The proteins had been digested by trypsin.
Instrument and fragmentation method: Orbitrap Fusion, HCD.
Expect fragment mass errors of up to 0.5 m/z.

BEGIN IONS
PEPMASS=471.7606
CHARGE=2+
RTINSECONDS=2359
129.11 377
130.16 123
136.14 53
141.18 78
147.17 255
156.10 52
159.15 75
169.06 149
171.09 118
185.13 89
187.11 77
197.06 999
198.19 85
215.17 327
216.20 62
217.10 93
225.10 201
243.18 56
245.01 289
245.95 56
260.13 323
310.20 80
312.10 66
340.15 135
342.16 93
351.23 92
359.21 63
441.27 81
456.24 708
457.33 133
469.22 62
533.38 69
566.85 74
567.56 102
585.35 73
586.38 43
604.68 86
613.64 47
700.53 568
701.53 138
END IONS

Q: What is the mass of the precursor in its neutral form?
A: 941.507 Da. Working: subtract the proton mass 1.00728 from the m/z, then multiply by 2.

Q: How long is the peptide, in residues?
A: Peptide length = 8 residues.

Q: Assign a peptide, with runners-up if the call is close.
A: EIDEPVLK (0.99)

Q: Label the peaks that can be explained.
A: y1-H2O = 129.11; y1 = 147.17; a2 = 215.17; b2-H2O = 225.10; y2 = 260.13; b3-H2O = 340.15; y3 = 359.21; y4 = 456.24; y4 isotope = 457.33; b4-H2O = 469.22; y5 = 585.35; y6 = 700.53; y6 isotope = 701.53

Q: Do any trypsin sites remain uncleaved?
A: No site was missed.

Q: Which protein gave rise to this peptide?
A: C-type cytochrome (BK022_03750, A0A1S1P997), residues 46 to 53; it is shared, with other genes numbering 3.

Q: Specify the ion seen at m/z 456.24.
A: What appears at m/z 456.24 is y4, namely the last 4 residues (PVLK), charge 1+.

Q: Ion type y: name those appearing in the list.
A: y1, y2, y3, y4, y5 and y6.